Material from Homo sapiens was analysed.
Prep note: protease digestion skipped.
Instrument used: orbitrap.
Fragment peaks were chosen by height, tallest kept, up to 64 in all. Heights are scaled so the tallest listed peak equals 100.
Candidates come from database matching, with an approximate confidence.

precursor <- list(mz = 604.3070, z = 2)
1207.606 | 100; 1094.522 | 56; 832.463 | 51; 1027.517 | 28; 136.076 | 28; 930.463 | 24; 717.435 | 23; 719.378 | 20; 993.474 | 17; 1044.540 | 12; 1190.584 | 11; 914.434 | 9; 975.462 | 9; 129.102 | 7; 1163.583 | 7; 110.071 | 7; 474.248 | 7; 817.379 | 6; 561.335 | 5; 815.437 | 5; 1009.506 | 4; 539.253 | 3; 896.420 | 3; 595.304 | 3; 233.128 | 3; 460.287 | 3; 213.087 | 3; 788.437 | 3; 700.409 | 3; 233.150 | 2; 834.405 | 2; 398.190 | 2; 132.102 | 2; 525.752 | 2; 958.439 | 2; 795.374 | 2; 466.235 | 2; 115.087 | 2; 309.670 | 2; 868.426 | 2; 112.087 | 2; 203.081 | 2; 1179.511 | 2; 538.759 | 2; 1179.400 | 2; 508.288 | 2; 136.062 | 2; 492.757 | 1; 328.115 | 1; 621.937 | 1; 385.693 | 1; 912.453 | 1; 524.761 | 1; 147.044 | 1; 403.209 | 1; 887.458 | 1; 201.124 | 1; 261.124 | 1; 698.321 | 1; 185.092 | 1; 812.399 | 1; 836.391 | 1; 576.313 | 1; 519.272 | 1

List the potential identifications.
YPDDRTARTL [99%]

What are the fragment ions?
132.102,y1
233.150,y2
460.287,y4
561.335,y5
717.435,y6
832.463,y7
474.248,y8++
1044.540,y9
261.124,b2
975.462,b8
538.759,b9++
700.409,y6-NH3
815.437,y7-NH3
930.463,y8-NH3
1027.517,y9-NH3
958.439,b8-NH3
233.128,a2
595.304,precursor-H2O++
1207.606,precursor
185.092,int(PD-CO)
213.087,int(PD)
328.115,int(PDD)
112.087,immonium R-NH3
136.076,immonium Y

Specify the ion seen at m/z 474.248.
The ion y8++ accounts for m/z 474.248: the last 8 residues (DDRTARTL), charge 2+.

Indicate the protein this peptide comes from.
Disabled homolog 2-interacting protein (DAB2IP, Q5VWQ8), residues 542 to 551.

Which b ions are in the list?
b2, b8 and b9.

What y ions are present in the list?
y1, y2, y4, y5, y6, y7, y8 and y9.